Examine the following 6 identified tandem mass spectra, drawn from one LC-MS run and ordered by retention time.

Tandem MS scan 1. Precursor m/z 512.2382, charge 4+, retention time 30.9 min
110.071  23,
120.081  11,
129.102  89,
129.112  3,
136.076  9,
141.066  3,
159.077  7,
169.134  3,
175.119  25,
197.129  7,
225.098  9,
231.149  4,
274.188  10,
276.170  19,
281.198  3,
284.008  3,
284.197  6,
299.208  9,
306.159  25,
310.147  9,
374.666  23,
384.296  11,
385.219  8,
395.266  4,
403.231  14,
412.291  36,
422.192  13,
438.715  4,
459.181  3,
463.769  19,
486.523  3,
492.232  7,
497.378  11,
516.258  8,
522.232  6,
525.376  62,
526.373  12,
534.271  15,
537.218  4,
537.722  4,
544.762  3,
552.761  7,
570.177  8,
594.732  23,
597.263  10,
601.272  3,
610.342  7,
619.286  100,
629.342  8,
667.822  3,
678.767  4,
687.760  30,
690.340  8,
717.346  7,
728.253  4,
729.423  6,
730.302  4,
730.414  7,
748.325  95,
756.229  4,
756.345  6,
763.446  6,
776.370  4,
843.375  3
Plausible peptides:
- KGIIIM[+15.9949]GEDDDSHPSEMR, 0.99
PTMs: oxidation on M6; Calculated mass: 2044.9194 Da; Source protein: PITH domain-containing protein 1 (PITHD1, Q9GZP4); Protein positions: 89-106; Protein's organism: Homo sapiens; Measured neutral mass: 2044.924 Da
Peak assignments: 175.119: y1, 306.159: y2, 522.232: y4, 619.286: y5, 310.147: y5++, 756.345: y6, 843.375: y7, 422.192: y7++, 537.218: y9++, 594.732: y10++, 687.760: y12++, 299.208: b3, 412.291: b4, 525.376: b5, 544.762: b10++, 601.272: y5-H2O, 281.198: b3-H2O, 395.266: b4-NH3, 384.296: a4, 497.378: a5, 225.098: int. SH, 284.197: int. GII, 110.071: imm(H), 129.112: imm(R), 537.722: y9++ iso1

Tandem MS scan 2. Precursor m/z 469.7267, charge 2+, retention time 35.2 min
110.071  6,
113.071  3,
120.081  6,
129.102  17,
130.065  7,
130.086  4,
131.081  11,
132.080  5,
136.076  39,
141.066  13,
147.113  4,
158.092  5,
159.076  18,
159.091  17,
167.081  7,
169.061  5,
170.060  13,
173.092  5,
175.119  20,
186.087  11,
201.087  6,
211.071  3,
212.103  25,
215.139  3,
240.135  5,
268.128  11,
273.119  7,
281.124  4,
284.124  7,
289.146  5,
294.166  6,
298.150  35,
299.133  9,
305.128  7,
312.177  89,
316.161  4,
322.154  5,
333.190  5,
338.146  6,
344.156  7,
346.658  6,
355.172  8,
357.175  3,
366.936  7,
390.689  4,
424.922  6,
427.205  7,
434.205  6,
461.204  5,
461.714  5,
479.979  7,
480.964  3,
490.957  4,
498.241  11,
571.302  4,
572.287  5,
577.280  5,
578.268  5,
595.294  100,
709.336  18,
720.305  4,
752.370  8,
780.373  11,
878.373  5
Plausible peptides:
- ASANPADHR, 0.99
PTMs: none; Calculated mass: 937.4366 Da; Source protein: PITH domain-containing protein 1 (PITHD1, Q9GZP4); Protein positions: 191-199; Protein's organism: Homo sapiens; Measured neutral mass: 937.439 Da
Peak assignments: 175.119: y1, 312.177: y2, 427.205: y3, 498.241: y4, 595.294: y5, 298.150: y5++, 709.336: y6, 355.172: y6++, 780.373: y7, 390.689: y7++, 434.205: y8++, 159.076: b2, 344.156: b4, 158.092: y1-NH3, 294.166: y2-H2O, 577.280: y5-H2O, 578.268: y5-NH3, 289.146: y5-H2O++, 346.658: y6-NH3++, 141.066: b2-H2O, 212.103: b3-H2O, 131.081: a2, 316.161: a4, 186.087: int. AN, 273.119: int. SAN, 284.124: int. PAD, 110.071: imm(H)

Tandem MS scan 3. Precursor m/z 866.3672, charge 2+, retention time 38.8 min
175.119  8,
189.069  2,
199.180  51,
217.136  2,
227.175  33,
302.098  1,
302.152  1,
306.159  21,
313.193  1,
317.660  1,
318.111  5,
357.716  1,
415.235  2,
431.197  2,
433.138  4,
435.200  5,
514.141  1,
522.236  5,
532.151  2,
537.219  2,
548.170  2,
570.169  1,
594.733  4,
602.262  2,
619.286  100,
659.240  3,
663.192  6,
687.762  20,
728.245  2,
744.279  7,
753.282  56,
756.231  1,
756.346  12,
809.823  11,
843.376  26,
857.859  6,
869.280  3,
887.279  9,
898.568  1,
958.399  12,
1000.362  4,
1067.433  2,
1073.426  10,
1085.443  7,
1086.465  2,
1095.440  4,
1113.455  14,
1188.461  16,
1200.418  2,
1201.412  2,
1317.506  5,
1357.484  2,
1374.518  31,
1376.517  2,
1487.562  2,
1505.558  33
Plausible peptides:
- IIMGEDDDSHPSEMR, 0.99
PTMs: none; Calculated mass: 1730.7240 Da; Source protein: PITH domain-containing protein 1 (PITHD1, Q9GZP4); Protein positions: 92-106; Protein's organism: Homo sapiens; Measured neutral mass: 1730.720 Da
Peak assignments: 175.119: y1, 306.159: y2, 435.200: y3, 522.236: y4, 619.286: y5, 756.346: y6, 843.376: y7, 958.399: y8, 1073.426: y9, 537.219: y9++, 1188.461: y10, 594.733: y10++, 1317.506: y11, 1374.518: y12, 687.762: y12++, 1505.558: y13, 753.282: y13++, 809.823: y14++, 227.175: b2, 415.235: b4, 1113.455: b10, 602.262: y5-NH3, 1357.484: y12-NH3, 1487.562: y13-H2O, 744.279: y13-H2O++, 1095.440: b10-H2O, 199.180: a2, 857.859: prec-NH3++, 189.069: int. MG, 302.098: int. GED, 302.152: int. IMG, 318.111: int. MGE, 431.197: int. IMGE, 433.138: int. MGED

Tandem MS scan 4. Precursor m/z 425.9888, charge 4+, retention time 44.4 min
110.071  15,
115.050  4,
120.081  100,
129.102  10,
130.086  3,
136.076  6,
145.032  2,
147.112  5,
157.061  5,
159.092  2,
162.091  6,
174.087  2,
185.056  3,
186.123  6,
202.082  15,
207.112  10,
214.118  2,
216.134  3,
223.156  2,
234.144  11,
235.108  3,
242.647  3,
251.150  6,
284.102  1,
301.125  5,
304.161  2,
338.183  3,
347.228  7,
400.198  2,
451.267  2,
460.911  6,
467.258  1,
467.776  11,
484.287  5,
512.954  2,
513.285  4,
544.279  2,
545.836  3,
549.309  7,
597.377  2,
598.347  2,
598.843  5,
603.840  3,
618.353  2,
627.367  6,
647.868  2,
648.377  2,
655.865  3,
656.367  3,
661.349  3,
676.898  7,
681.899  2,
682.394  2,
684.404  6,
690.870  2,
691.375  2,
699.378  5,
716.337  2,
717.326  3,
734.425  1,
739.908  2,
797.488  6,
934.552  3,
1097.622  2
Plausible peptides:
- RFSNVYHLSIHISK, 0.90
PTMs: none; Calculated mass: 1699.9158 Da; Source protein: PITH domain-containing protein 1 (PITHD1, Q9GZP4); Protein positions: 145-158; Protein's organism: Homo sapiens; Measured neutral mass: 1699.926 Da
Peak assignments: 147.112: y1, 234.144: y2, 347.228: y3, 484.287: y4, 242.647: y4++, 597.377: y5, 684.404: y6, 797.488: y7, 934.552: y8, 467.776: y8++, 1097.622: y9, 549.309: y9++, 598.843: y10++, 655.865: y11++, 699.378: y12++, 129.102: y1-H2O, 130.086: y1-NH3, 216.134: y2-H2O, 467.258: y4-NH3, 690.870: y12-NH3++, 174.087: int. SN-CO, 186.123: int. NV-CO, 202.082: int. SN, 207.112: int. FS-CO, 214.118: int. NV, 223.156: int. HL-CO, 235.108: int. FS, 251.150: int. HL, 338.183: int. HLS, 400.198: int. VYH, 451.267: int. HLSI, 513.285: int. VYHL, 110.071: imm(H), 120.081: imm(F), 136.076: imm(Y), 656.367: y11++ iso1, 691.375: y12-NH3++ iso1

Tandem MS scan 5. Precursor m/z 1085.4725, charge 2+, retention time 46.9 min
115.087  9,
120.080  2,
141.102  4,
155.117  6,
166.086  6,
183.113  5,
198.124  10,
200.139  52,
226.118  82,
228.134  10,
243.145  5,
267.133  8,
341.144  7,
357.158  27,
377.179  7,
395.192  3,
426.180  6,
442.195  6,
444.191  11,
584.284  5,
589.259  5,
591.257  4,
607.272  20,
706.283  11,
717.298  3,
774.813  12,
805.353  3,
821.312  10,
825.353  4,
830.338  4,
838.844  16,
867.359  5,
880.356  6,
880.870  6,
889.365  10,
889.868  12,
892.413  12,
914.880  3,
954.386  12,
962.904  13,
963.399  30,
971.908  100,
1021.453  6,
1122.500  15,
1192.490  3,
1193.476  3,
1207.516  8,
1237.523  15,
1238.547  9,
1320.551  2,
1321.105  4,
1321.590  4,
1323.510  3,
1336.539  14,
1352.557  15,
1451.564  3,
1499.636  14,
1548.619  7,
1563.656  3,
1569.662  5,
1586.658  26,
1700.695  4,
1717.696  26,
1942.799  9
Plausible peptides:
- NIPQMSFDDTEREPDQTF, 0.99
PTMs: none; Calculated mass: 2168.9321 Da; Source protein: PITH domain-containing protein 1 (PITHD1, Q9GZP4); Protein positions: 110-127; Protein's organism: Homo sapiens; Measured neutral mass: 2168.930 Da
Peak assignments: 166.086: y1, 267.133: y2, 395.192: y3, 607.272: y5, 892.413: y7, 1021.453: y8, 1122.500: y9, 1237.523: y10, 1352.557: y11, 1499.636: y12, 1586.658: y13, 1717.696: y14, 1942.799: y16, 971.908: y16++, 228.134: b2, 584.284: b5, 1563.656: b13, 377.179: y3-H2O, 589.259: y5-H2O, 962.904: y16-H2O++, 963.399: y16-NH3++, 200.139: a2, 198.124: int. PQ-CO, 226.118: int. PQ, 341.144: int. PDQ, 357.158: int. PQM, 442.195: int. PDQT, 444.191: int. PQMS, 591.257: int. PQMSF, 706.283: int. PQMSFD, 120.080: imm(F)

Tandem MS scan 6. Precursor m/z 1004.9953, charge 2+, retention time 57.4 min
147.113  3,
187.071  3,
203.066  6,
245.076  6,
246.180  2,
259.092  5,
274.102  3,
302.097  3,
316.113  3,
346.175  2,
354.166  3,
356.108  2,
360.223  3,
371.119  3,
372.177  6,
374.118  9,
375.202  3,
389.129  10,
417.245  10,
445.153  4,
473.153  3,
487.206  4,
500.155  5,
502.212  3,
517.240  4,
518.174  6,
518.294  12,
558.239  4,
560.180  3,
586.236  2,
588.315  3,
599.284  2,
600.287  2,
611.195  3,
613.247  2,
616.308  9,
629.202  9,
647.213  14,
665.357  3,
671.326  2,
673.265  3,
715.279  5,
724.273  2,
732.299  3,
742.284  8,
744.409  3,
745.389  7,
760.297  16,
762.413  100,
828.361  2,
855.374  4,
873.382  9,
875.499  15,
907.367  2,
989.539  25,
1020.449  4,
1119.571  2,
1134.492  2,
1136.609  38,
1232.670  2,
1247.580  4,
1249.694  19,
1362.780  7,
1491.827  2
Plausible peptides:
- SDADEELLFNIPFTGNVK, 0.99
PTMs: none; Calculated mass: 2007.9789 Da; Source protein: PITH domain-containing protein 1 (PITHD1, Q9GZP4); Protein positions: 70-87; Protein's organism: Homo sapiens; Measured neutral mass: 2007.976 Da
Peak assignments: 147.113: y1, 246.180: y2, 360.223: y3, 417.245: y4, 518.294: y5, 665.357: y6, 762.413: y7, 875.499: y8, 989.539: y9, 1136.609: y10, 1249.694: y11, 1362.780: y12, 1491.827: y13, 203.066: b2, 274.102: b3, 389.129: b4, 518.174: b5, 647.213: b6, 760.297: b7, 873.382: b8, 1020.449: b9, 1134.492: b10, 1247.580: b11, 744.409: y7-H2O, 745.389: y7-NH3, 1119.571: y10-NH3, 1232.670: y11-NH3, 371.119: b4-H2O, 629.202: b6-H2O, 742.284: b7-H2O, 855.374: b8-H2O, 732.299: a7, 187.071: int. DA, 245.076: int. DE, 259.092: int. EE, 302.097: int. DAD, 316.113: int. ADE, 346.175: int. PFT, 354.166: int. EEL-H2O, 356.108: int. DEE-H2O, 372.177: int. EEL, 374.118: int. DEE, 375.202: int. LFN, 445.153: int. ADEE, 487.206: int. DEEL, 517.240: int. PFTGN, 616.308: int. PFTGNV

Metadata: In terms of species, the sample is from Homo sapiens. Precursors were fragmented using HCD.